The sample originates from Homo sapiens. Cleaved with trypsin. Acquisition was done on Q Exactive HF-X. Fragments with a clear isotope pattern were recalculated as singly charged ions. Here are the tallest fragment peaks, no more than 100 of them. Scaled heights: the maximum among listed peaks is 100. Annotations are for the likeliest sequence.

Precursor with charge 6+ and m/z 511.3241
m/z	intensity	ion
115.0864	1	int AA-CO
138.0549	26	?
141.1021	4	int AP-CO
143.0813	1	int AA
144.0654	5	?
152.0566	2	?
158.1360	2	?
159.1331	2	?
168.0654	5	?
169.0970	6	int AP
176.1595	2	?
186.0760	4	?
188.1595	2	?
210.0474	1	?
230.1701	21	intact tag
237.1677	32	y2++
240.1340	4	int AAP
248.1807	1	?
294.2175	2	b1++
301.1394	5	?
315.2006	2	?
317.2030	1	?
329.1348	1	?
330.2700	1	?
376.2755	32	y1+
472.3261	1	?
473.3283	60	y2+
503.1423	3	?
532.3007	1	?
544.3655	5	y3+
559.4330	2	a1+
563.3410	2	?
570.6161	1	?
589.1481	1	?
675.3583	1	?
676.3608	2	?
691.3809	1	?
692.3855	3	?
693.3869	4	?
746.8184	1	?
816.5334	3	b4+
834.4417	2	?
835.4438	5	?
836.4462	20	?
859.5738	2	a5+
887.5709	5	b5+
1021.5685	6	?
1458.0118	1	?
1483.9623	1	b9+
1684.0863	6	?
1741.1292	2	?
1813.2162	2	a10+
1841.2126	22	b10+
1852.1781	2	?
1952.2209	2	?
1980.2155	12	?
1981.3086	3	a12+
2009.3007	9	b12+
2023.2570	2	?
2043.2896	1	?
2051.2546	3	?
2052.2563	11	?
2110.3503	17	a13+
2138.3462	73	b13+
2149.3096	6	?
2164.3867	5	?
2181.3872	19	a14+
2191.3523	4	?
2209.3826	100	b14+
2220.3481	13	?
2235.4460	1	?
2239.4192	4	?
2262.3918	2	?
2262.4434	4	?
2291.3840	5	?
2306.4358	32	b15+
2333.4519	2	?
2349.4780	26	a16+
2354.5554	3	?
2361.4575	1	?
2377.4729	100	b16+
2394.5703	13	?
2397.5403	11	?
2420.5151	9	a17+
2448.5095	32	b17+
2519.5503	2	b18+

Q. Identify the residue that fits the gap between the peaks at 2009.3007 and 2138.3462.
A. With a residue mass of 129.0426, glutamate (E) matches the gap of 129.0455.

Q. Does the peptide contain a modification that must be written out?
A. Yes. Modification list: a TMT 6/10/11-plex tag on the N-terminus, a TMT 6/10/11-plex tag on K1, a TMT 6/10/11-plex tag on K8, a TMT 6/10/11-plex tag on K10 and a TMT 6/10/11-plex tag on K21.

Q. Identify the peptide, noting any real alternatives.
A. [TMT6plex]-K[TMT6plex]TGAAPAK[TMT6plex]AK[TMT6plex]PAEAPAAAAPK[TMT6plex] (high, 99%)

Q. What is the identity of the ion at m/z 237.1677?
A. m/z 237.1677 is identified as y2++, representing the last 2 residues (PK), charge 2+.

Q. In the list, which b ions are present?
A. b1, b4, b5, b9, b10, b12, b13, b14, b15, b16, b17 and b18.